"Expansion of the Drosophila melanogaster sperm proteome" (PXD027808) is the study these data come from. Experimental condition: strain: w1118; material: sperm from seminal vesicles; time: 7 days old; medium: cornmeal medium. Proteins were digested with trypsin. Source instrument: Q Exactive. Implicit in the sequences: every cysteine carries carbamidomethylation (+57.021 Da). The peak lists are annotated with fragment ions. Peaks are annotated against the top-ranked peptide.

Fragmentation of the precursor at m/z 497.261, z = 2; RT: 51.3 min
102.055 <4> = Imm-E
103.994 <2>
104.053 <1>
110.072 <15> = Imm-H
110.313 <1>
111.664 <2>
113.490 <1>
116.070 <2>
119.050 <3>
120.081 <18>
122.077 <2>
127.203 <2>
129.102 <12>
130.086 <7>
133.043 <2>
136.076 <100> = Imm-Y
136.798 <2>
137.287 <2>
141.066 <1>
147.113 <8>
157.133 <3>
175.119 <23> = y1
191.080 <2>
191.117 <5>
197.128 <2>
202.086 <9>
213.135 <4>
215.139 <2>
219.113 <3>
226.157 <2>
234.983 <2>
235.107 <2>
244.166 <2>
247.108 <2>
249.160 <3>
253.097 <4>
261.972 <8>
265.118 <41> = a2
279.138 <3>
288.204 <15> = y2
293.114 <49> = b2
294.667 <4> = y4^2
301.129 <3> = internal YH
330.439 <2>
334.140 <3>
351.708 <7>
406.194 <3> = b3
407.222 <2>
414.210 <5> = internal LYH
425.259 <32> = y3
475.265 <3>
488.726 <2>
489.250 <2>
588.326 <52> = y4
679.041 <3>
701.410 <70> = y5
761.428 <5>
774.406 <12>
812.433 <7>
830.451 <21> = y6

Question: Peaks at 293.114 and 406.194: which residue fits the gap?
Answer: With a residue mass of 113.084, leucine or isoleucine (L/I) matches the gap of 113.080.

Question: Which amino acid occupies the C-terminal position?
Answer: Arginine (R)

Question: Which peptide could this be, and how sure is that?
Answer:
- YELYHLR 0.99

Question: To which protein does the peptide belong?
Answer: Male fertility factor kl3 (kl-3, A8Y5B7), residues 957 to 963.

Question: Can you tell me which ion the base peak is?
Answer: The annotation at m/z 136.076 is Imm-Y, which stands for the immonium ion of tyrosine.

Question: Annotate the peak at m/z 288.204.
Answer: Assignment for m/z 288.204: y2, i.e. the last 2 residues (LR), charge 1+.

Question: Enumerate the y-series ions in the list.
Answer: y1, y2, y3, y4, y5 and y6.